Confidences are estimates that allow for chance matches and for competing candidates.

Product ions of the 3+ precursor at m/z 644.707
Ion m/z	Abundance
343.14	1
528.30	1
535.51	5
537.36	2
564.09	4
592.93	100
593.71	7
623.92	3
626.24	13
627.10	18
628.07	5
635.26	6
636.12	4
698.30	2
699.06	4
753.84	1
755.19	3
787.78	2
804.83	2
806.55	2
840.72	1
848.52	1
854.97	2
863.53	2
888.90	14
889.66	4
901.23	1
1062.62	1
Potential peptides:
- GVPAVIGVLGSIHLPYPSR | 0.90
Calculated monoisotopic mass: 1931.0993 Da; Matched intensity: 61%
Peaks accounted for: y9(2+) at 535.51, y10(2+) at 564.09, y14(2+) at 755.19, y17(2+) at 888.90, y17(3+) at 592.93, b9 at 806.55, b10 at 863.53

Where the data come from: The sample was prepared from Populus tremula x Populus alba. Sample details: strain: INRA 717-1B4; material: leaf; extract: chitin bead affinity pull-down, SDS-PAGE gel slice in-gel tryptic digest. Proteins were proteolysed with trypsin. The peptides were measured on LTQ Orbitrap Velos. Expect fragment mass errors of up to 0.5 m/z.